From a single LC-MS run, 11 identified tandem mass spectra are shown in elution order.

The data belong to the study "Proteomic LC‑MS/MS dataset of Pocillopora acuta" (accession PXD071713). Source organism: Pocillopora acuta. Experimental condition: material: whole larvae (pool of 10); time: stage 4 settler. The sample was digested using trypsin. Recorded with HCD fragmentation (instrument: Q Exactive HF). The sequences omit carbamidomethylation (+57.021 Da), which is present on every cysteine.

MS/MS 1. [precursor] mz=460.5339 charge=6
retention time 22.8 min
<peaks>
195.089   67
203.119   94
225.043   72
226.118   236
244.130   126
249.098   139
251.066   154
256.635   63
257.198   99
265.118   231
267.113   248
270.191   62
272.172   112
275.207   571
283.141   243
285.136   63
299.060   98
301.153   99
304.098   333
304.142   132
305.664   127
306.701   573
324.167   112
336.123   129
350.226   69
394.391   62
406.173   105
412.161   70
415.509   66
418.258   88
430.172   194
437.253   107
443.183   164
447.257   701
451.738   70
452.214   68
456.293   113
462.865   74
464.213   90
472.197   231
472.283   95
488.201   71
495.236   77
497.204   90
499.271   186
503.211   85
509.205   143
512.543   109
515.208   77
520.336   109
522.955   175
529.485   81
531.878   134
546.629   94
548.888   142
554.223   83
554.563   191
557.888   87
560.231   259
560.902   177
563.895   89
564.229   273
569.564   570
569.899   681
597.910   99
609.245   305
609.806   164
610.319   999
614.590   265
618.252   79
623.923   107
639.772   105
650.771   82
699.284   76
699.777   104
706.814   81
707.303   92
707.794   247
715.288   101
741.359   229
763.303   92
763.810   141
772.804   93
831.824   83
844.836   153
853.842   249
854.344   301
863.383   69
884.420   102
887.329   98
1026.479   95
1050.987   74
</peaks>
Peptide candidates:
1. YEHFDKGDYQDHGNYFMYGDKK at M+1 | 85%
2. something unlisted | 15%
Backbone bonds with an ion: 9 of 21
Source protein: Uncharacterized protein (pdam_00012809, A0A3M6T7Y9)
Labelled peaks:
y2-H2O: 257.20
a2: 265.12
y2: 275.21
internal-DKG: 301.15
y5++: 305.66
b3-H2O: 412.16
b3: 430.17
y4: 447.26
internal-KGDY: 464.21
internal-HGNY: 472.20
b8-NH3++: 488.20
b12+++: 512.54
b14+++: 569.56
b14+++ iso1: 569.90
y5: 610.32
b15+++: 623.92
b11++: 699.78
y6: 741.36
b14-H2O++: 844.84
b14++: 853.84
b14++ iso1: 854.34

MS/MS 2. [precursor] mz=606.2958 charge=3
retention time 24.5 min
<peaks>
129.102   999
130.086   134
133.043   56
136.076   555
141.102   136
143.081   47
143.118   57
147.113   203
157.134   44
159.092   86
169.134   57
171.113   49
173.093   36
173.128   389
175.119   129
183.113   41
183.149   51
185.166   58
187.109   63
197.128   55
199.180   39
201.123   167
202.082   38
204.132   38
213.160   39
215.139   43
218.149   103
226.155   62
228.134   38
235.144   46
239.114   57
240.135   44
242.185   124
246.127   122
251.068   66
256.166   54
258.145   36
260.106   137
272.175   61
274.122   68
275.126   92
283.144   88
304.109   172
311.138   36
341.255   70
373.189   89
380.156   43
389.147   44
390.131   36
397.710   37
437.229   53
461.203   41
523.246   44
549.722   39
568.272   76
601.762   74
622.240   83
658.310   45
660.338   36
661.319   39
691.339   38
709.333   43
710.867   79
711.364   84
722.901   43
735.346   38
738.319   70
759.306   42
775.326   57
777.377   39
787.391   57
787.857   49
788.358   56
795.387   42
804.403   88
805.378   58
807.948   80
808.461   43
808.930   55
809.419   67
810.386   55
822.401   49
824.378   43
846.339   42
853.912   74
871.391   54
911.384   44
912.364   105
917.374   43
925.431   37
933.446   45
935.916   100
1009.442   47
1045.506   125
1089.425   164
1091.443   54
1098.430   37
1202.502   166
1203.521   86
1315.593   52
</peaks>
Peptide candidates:
1. LKVCILGDASHCDEAK at M+1 | 99%
Backbone bonds with an ion: 12 of 15
Source protein: Ribosomal protein (PMEA_00023668, A0AAU9XGT3)
Labelled peaks:
y1-H2O: 129.10
y1-NH3: 130.09
immonium C(cam): 133.04
y1: 147.11
y2-NH3: 201.12
y2: 218.15
b2: 242.19
b3: 341.26
internal-VCI: 373.19
y6++: 380.16
y11++: 601.76
y5: 622.24
y12++: 658.31
b13++: 735.35
y13++: 738.32
y6: 759.31
y14++: 787.86
y14++ iso1: 788.36
y7: 846.34
y8: 917.37
y10: 1089.43
y11: 1202.50
y12: 1315.59

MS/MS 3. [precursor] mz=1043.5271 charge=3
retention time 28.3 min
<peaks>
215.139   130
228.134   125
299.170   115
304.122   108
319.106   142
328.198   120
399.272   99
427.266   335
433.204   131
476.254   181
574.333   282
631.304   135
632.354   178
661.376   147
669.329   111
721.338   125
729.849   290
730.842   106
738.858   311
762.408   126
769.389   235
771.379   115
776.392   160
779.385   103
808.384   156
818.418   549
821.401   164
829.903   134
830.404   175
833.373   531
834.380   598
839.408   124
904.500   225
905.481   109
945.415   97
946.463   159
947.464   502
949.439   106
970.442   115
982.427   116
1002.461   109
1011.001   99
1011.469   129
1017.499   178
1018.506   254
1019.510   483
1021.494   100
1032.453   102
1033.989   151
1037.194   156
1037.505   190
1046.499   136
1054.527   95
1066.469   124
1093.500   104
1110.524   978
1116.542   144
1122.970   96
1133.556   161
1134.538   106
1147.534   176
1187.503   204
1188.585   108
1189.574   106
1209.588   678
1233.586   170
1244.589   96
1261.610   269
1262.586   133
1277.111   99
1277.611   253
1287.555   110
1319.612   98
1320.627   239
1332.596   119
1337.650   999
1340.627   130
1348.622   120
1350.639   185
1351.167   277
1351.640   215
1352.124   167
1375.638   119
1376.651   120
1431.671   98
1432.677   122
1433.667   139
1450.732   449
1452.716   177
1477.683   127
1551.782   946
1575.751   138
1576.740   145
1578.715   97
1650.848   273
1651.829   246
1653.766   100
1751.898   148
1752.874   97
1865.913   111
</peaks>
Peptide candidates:
1. KAQVFSTAADNQNTVTIQVYEGERPMTK at M+2 | 99%
Backbone bonds with an ion: 19 of 27
Labelled peaks:
internal-TI: 215.14
internal-QV: 228.13
internal-AQV: 299.17
b3: 328.20
a4: 399.27
b4: 427.27
y4: 476.25
b5: 574.33
b12++: 631.30
y5: 632.35
y11++: 669.33
b14-H2O++: 729.85
b14++: 738.86
b7: 762.41
y13++: 776.39
b15-H2O++: 779.39
y7: 818.42
b16-H2O++: 829.90
b16-NH3++: 830.40
y8: 947.46
b10: 1019.51
y18++: 1054.53
y9-NH3: 1093.50
y9: 1110.52
b11-NH3: 1116.54
b11: 1133.56
y10: 1209.59
y22++: 1233.59
b12-NH3: 1244.59
b12: 1261.61
y23++: 1277.11
y23++ iso1: 1277.61
y11-NH3: 1320.63
y11: 1337.65
y24++: 1350.64
b26-NH3++: 1431.67
y12: 1450.73
y13: 1551.78
y14: 1650.85
y15: 1751.90

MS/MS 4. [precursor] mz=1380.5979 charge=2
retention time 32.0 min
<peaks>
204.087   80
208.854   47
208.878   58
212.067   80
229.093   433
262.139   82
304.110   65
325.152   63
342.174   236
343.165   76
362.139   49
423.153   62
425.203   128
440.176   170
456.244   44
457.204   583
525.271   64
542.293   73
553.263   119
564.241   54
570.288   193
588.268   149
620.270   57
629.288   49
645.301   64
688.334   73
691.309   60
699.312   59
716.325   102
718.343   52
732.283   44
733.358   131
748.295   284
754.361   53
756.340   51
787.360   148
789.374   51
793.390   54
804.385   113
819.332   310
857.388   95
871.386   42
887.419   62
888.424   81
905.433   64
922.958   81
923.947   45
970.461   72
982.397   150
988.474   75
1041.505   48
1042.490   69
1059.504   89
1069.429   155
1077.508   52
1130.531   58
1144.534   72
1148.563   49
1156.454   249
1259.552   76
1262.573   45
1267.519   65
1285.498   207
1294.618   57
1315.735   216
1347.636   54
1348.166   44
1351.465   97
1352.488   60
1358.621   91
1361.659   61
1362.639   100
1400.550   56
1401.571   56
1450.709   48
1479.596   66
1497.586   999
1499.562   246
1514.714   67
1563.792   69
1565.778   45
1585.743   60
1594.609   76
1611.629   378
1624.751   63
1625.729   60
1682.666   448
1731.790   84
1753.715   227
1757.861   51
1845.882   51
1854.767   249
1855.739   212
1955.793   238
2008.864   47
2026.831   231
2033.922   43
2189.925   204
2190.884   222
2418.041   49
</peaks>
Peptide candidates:
1. NNIDIYATTAANPDESSYACYYDK at M+1 | 99%
Backbone bonds with an ion: 21 of 23
Labelled peaks:
b2-NH3: 212.07
b2: 229.09
y2: 262.14
b3-NH3: 325.15
b3: 342.17
y3: 425.20
b4-NH3: 440.18
internal-NIDI: 456.24
b4: 457.20
a5: 542.29
b5-NH3: 553.26
b5: 570.29
y4: 588.27
b6-NH3: 716.33
b6: 733.36
y5: 748.30
b7-NH3: 787.36
b7: 804.39
y6: 819.33
b8-H2O: 887.42
b8-NH3: 888.42
b8: 905.43
y7: 982.40
b9-H2O: 988.47
b10-H2O: 1059.50
y8: 1069.43
b10: 1077.51
b11-H2O: 1130.53
b11: 1148.56
y9: 1156.45
y10: 1285.50
y11: 1400.55
y12-H2O: 1479.60
y12: 1497.59
y13-NH3: 1594.61
y13: 1611.63
y14: 1682.67
y15: 1753.72
y16: 1854.77
y17: 1955.79
y18: 2026.83
y19: 2189.93
y21: 2418.04

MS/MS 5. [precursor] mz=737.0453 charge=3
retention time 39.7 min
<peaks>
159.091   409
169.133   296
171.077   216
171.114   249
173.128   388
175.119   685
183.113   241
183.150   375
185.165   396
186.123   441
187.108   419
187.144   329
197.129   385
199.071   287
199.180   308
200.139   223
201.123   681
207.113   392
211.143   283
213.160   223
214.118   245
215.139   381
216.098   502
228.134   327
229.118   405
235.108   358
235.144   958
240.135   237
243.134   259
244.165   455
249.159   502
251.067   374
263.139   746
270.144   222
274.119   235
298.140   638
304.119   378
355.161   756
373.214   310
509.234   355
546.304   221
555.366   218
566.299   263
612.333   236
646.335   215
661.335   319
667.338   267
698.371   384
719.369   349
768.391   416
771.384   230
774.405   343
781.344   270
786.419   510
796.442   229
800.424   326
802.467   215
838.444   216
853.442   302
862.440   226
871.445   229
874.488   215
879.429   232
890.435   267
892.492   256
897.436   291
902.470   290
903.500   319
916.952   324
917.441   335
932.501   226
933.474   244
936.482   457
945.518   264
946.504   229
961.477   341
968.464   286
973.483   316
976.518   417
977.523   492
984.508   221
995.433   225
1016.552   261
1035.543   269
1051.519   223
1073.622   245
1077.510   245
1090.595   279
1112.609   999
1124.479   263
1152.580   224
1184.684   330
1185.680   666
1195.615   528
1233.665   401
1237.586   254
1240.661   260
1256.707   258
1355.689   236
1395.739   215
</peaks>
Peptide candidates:
1. VYIGSFWDQPLQIDENRK at M+1 | 99%
Backbone bonds with an ion: 10 of 17
Source protein: Dynamin-type G domain-containing protein (pdam_00011594, A0A3M6THY8)
Labelled peaks:
immonium W: 159.09
a2: 235.14
b2: 263.14
y4: 546.30
y10-NH3++: 612.33
y5: 661.34
b6: 667.34
y12++: 771.38
y6: 774.41
y14-H2O++: 879.43
y7: 902.47
y15++: 916.95
b8: 968.46
y16++: 973.48
y9: 1112.61
y10: 1240.66
y11: 1355.69

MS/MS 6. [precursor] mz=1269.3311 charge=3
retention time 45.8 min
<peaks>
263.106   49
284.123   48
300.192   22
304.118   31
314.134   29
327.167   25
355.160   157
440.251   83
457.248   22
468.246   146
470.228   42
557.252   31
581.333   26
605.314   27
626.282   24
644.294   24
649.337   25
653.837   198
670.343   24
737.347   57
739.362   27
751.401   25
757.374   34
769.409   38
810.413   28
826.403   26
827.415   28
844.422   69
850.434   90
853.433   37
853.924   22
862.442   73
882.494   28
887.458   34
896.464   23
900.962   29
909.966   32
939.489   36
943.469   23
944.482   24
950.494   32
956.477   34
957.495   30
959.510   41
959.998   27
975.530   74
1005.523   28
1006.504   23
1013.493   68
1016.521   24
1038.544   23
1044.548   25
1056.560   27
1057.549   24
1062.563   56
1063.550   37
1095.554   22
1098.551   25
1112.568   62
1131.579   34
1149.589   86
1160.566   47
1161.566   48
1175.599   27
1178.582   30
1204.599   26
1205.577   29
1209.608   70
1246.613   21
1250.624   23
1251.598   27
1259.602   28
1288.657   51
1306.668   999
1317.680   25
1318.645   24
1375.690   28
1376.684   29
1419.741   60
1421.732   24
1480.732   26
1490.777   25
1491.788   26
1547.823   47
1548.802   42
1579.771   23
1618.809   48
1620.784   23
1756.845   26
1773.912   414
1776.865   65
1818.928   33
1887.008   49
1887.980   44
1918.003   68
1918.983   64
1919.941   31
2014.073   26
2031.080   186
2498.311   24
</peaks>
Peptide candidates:
1. GKFTSQGGVLSSPESGVSIVIPEGAIPPGVEQEIYFK at M+2 | 99%
Backbone bonds with an ion: 19 of 36
Labelled peaks:
internal-PEG: 284.12
internal-VLS: 300.19
internal-SPE: 314.13
internal-PEGA: 355.16
y3: 457.25
internal-PEGAI: 468.25
y7-NH3++: 470.23
y10++: 605.31
b6: 649.34
y11++: 653.84
y6-NH3: 810.41
b9-H2O: 844.42
b18++: 853.43
b9: 862.44
y16++: 887.46
b19-H2O++: 900.96
b19++: 909.97
b20-H2O++: 950.49
y7: 956.48
b20++: 959.51
b10: 975.53
b11-H2O: 1044.55
b11: 1062.56
y9-NH3: 1095.55
y9: 1112.57
b12-H2O: 1131.58
b12: 1149.59
y10: 1209.61
y11-H2O: 1288.66
y11: 1306.67
b14: 1375.69
b14 iso1: 1376.68
y12: 1419.74
y13: 1490.78
y13 iso1: 1491.79
y14: 1547.82
b17: 1618.81
y16: 1773.91
b19: 1818.93
y17: 1887.01
b20: 1918.00
b21-NH3: 2014.07
b21: 2031.08
b26: 2498.31

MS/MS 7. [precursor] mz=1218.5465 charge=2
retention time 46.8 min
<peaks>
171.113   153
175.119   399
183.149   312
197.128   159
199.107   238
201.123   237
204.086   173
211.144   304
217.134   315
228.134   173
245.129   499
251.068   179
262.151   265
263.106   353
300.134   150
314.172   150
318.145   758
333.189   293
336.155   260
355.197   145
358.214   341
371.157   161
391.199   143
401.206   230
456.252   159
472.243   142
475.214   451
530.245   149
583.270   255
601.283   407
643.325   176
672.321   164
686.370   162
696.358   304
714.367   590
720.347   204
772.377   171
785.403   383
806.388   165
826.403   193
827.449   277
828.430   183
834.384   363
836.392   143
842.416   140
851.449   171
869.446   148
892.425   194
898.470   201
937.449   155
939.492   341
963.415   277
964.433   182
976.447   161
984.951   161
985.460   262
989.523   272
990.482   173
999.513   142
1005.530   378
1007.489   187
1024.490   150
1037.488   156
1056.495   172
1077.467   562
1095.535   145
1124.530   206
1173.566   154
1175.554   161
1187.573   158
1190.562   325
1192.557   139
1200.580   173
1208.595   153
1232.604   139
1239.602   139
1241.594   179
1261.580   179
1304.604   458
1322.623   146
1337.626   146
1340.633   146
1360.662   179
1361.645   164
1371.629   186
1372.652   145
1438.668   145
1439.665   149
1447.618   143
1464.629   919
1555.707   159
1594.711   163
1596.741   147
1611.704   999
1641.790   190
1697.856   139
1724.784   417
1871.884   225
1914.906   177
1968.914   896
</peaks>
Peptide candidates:
1. FSTMPFLFCNLNENCNLASR at M+1 | 99%
Backbone bonds with an ion: 13 of 19
Labelled peaks:
y1: 175.12
y2-NH3: 245.13
y2: 262.15
b3-H2O: 318.15
y3: 333.19
b3: 336.16
internal-PFL: 358.21
y6: 720.35
b7-H2O: 806.39
y7: 834.38
y16-NH3++: 976.45
y16++: 984.95
y16++ iso1: 985.46
y9: 1077.47
y10: 1190.56
y11: 1304.60
b11-H2O: 1340.63
y12-NH3: 1447.62
y12: 1464.63
y13: 1611.70
y14: 1724.78
y16: 1968.91

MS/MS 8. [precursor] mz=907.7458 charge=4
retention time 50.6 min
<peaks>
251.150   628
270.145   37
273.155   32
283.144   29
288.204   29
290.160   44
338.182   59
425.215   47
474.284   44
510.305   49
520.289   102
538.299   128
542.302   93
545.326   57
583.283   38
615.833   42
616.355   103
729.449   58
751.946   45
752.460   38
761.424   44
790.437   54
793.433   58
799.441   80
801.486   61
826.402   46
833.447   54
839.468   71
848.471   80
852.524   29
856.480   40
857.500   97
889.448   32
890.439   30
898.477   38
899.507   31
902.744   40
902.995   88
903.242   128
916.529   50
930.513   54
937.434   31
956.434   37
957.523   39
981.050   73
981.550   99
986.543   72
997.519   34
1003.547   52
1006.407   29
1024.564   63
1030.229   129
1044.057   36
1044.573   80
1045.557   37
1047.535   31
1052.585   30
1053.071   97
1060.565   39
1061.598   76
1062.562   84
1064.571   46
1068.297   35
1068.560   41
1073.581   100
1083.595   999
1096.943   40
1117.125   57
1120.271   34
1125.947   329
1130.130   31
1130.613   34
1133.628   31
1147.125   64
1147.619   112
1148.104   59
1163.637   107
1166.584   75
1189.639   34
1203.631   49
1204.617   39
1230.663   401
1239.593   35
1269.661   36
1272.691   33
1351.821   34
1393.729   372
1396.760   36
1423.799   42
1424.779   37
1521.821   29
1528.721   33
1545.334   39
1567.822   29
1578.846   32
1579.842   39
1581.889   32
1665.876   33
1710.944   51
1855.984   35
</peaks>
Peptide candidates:
1. HLSSLPLAIRPFGIVTEESGKYFPEQLAAWIR at M+2 | 99%
Backbone bonds with an ion: 22 of 31
Labelled peaks:
b2: 251.15
internal-SGK: 273.16
y2: 288.20
b3: 338.18
b4: 425.22
y3: 474.28
a5: 510.31
b5-H2O: 520.29
b5: 538.30
y9++: 542.30
y4: 545.33
y10++: 615.83
y5: 616.36
y6: 729.45
b14++: 751.95
y12++: 761.42
b22+++: 799.44
b15++: 801.49
y14++: 833.45
b23+++: 848.47
y7: 857.50
y15-NH3++: 889.45
parent-H2O++++: 902.74
parent-NH3++++: 903.00
parent-NH3++++ iso1: 903.24
b17++: 916.53
b18++: 981.05
b18++ iso1: 981.55
y8: 986.54
b19++: 1024.56
y27+++: 1030.23
b20-H2O++: 1044.06
b20-NH3++: 1044.57
b20++: 1053.07
y9: 1083.60
y29+++: 1096.94
b21++: 1117.13
y30+++: 1125.95
y31+++: 1163.64
b22-H2O++: 1189.64
y10: 1230.66
y22++: 1269.66
y11: 1393.73
y12: 1521.82
b29-H2O++: 1567.82
y13: 1578.85
y13 iso1: 1579.84
y14: 1665.88

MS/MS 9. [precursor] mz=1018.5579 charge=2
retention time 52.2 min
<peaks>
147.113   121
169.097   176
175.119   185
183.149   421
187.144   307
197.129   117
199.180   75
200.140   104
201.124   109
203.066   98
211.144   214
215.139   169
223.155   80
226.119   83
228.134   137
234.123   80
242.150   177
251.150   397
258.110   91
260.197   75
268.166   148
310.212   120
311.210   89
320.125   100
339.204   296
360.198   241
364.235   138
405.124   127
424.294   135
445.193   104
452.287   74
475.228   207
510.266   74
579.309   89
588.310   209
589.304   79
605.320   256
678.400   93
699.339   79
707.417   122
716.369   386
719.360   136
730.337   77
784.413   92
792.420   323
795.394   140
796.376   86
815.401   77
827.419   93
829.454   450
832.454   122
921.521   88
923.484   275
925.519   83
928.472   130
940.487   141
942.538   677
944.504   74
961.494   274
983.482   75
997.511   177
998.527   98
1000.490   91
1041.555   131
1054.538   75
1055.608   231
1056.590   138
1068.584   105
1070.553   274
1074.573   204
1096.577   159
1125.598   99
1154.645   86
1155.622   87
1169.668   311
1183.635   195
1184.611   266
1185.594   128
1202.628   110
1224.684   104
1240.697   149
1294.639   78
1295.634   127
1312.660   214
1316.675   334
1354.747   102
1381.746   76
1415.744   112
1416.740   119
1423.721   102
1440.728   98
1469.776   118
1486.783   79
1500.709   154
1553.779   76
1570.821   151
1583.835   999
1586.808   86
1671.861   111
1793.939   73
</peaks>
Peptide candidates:
1. AGLPIPAVNQIELNPFWR at M+1 | 99%
Backbone bonds with an ion: 13 of 17
Labelled peaks:
y1: 175.12
b3: 242.15
internal-GLP: 268.17
a4: 311.21
b4: 339.20
a5: 424.29
b5: 452.29
internal-PAVNQ: 510.27
y4: 605.32
y5: 719.36
y13++: 792.42
y6: 832.45
y7: 961.49
y8: 1074.57
y9-H2O: 1184.61
y9: 1202.63
y10: 1316.68
y11: 1415.74
y11 iso1: 1416.74
y12: 1486.78
y13: 1583.84

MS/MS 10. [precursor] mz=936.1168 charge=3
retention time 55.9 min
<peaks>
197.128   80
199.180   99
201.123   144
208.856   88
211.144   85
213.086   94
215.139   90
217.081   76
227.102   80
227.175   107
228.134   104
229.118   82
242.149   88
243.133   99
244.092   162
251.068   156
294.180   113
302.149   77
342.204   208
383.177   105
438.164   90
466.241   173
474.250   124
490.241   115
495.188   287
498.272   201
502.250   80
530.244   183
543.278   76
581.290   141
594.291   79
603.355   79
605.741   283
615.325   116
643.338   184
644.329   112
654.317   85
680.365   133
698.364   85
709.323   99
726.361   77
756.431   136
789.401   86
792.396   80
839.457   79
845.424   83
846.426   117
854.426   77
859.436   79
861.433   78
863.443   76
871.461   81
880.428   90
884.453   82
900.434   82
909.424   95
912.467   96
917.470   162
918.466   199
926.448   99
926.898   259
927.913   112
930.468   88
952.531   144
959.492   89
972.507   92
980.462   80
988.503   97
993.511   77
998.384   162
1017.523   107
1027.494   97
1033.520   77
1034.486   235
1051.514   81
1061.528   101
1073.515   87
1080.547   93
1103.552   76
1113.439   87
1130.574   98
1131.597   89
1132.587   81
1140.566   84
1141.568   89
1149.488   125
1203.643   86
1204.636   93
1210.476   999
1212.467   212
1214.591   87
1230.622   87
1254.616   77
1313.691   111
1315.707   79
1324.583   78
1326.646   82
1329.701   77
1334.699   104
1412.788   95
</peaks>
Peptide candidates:
1. ILDLPGFPVPPGMFIPDCEQDGSFR at M+2 | 90%
Backbone bonds with an ion: 10 of 24
Source protein: Uncharacterized protein (pdam_00011689, A0A3M6URF6)
Labelled peaks:
a2: 199.18
b2: 227.18
internal-PVP: 294.18
internal-PGF: 302.15
b3: 342.20
y4: 466.24
internal-PGFPV: 498.27
internal-PPGMF: 530.24
y10++: 605.74
y6: 709.32
b7: 756.43
y16++: 926.90
b9: 952.53
y8: 998.38
y9: 1113.44
y10: 1210.48
b13: 1334.70

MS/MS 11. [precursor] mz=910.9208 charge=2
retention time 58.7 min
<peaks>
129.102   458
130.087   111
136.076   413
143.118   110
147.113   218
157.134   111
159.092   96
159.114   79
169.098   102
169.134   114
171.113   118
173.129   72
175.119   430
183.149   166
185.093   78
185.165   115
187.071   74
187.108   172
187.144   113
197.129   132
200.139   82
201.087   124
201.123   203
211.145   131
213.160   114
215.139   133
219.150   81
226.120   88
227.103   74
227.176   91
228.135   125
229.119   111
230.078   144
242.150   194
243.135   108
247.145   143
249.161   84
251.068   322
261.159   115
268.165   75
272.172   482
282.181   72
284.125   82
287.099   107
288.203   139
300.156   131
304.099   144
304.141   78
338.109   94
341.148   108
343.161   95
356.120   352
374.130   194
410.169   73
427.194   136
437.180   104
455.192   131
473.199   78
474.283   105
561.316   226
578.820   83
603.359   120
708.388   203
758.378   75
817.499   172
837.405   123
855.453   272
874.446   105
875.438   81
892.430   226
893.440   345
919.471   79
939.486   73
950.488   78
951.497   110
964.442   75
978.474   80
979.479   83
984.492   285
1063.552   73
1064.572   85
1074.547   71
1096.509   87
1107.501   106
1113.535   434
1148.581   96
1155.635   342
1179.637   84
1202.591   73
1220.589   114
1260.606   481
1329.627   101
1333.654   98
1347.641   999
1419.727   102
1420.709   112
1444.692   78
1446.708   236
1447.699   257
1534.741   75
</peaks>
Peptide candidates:
1. DGGGSVSFEEFFSWLR at M+1 | 99%
Backbone bonds with an ion: 13 of 15
Labelled peaks:
immonium W: 159.09
y1: 175.12
b3: 230.08
b4: 287.10
y2: 288.20
b5-H2O: 356.12
b5: 374.13
b6-H2O: 455.19
b6: 473.20
y3: 474.28
y4: 561.32
y5: 708.39
y6: 855.45
y7: 984.49
y8-NH3: 1096.51
y8: 1113.54
y9: 1260.61
y10-H2O: 1329.63
y10: 1347.64
y11: 1446.71
y11 iso1: 1447.70